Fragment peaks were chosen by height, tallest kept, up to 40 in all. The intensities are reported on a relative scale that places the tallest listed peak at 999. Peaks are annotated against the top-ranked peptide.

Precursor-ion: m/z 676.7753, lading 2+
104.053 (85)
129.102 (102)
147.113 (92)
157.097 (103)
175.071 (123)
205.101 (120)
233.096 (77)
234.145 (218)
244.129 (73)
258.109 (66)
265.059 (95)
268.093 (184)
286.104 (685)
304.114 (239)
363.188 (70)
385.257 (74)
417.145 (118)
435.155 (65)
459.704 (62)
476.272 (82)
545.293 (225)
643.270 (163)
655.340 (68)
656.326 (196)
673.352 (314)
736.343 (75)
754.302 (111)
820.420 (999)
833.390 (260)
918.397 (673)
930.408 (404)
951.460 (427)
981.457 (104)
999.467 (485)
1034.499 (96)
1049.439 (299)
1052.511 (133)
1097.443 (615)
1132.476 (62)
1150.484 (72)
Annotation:
- 147.113: y1 +K
- 234.145: y2 +S
- 363.188: y3 +E
- 476.272: y4 +L
- 643.270: y5 +S[Phospho]
- 918.397: y7 +FQ
- 459.704: y7^2
- 1049.439: y8 +M
- 1150.484: y9 +T
- 304.114: b3 +DST
- 435.155: b4 +M
- 129.102: y1-18
- 545.293: y5-98
- 673.352: y6-98
- 754.302: y6-17
- 820.420: y7-98
- 951.460: y8-98
- 1052.511: y9-98
- 1132.476: y9-18
- 286.104: b3-18
- 417.145: b4-18
- 175.071: a2
- 205.101: int. TM-28
- 233.096: int. TM
- 104.053: immonium M
Best candidate: DSTMFQS[Phospho]LESK
How sure: secure, 99%
Modifications: phosphorylation on S7
Elemental formula: C53H86N13O24PS
Intensity explained: 66%
Bonds covered: 8 of 10
Observed mass: 1351.536 Da

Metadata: The sample was sourced from Exaiptasia diaphana. Sample details: material: whole anemones; extract: TiO2 phosphopeptide enrichment after high pH fractionation. Proteolysis was carried out with trypsin. Peaks come from MaxQuant's processed lists, in which most multiply charged fragments are given as 1+.